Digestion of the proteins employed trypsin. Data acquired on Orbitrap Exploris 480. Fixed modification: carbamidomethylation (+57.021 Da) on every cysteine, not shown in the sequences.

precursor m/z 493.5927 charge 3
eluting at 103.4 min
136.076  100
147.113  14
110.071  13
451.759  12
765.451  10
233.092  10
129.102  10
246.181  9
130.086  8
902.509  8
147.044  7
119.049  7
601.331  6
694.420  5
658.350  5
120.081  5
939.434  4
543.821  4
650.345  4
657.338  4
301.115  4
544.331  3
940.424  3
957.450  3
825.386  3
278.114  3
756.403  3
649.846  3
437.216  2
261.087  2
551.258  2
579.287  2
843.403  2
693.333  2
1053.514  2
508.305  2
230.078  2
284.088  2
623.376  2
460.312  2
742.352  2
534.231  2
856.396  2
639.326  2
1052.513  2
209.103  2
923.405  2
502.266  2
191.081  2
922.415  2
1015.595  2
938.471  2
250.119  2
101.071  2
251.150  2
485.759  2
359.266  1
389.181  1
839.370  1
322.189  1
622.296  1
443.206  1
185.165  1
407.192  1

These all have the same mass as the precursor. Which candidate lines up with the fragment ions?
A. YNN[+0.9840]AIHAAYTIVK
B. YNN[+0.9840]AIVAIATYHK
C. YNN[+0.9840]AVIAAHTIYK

It's A: YNN[+0.9840]AIHAAYTIVK. Number of matched b and y ions: 16 for A, 9 for B and 7 for C.

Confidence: firm, 99%
Explained peaks:
147.113  y1
246.181  y2
359.266  y3
460.312  y4
623.376  y5
694.420  y6
765.451  y7
902.509  y8
451.759  y8²⁺
1015.595  y9
508.305  y9²⁺
543.821  y10²⁺
601.331  y11²⁺
658.350  y12²⁺
278.114  b2
856.396  b8
129.102  y1-H2O
130.086  y1-NH3
649.846  y12-NH3²⁺
261.087  b2-NH3
839.370  b8-NH3
250.119  a2
209.103  internal HA
230.078  internal NN[+0.9840]
251.150  internal IH
301.115  internal NN[+0.9840]A
322.189  internal AIH
407.192  internal AAYT
437.216  internal N[+0.9840]AIH
443.206  internal HAAY
110.071  imm. H
136.076  imm. Y
650.345  y12-NH3²⁺ 13C